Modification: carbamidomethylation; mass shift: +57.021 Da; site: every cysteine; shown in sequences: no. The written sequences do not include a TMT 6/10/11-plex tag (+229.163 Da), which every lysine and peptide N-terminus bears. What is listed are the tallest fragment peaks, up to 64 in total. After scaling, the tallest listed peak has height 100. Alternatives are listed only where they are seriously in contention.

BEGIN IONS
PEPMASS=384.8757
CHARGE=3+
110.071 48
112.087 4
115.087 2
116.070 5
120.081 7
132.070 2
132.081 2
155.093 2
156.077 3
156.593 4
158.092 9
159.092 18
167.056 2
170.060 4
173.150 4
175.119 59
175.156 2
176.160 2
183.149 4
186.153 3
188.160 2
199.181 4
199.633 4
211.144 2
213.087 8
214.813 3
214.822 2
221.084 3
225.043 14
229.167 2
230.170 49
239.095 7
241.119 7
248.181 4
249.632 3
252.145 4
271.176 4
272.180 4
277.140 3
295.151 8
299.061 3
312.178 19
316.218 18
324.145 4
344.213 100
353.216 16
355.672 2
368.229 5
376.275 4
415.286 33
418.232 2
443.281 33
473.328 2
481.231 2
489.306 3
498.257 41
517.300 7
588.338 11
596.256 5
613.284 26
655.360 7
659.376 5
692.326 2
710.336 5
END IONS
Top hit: NVPN[Deamidated]WHR, 99%
Modifications: deamidation on N4
Formula: C49[13C]4H78N15[15N]O13
Mass error: +1.2 ppm
Matched intensity: 75%
Bond coverage: 6 of 6
Source protein: GTP-binding nuclear protein Ran (RAN, P62826)
Residues whose order the peaks leave open: none
Ion assignments:
b1 344.21
y1 175.12
tag ion 230.17
immonium H 110.07
y3 498.26
b2 443.28
a2 415.29
y4 613.28
y2 312.18
a1 316.22
immonium W 159.09
y1-NH3 158.09
y2-NH3 295.15
int PN[Deamidated] 213.09
y3-NH3++ 241.12
b4 655.36
y4-NH3 596.26
y5 710.34
int WH 324.15
y2++ 156.59
immonium R-NH3 112.09
y3++ 249.63
y3-NH3 481.23
y5++ 355.67

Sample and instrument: Sampled organism(s): Homo sapiens. The protease here was trypsin. The experiment used Q Exactive HF-X as its mass spectrometer. Charge deconvolution was applied to those fragments whose charge was readable.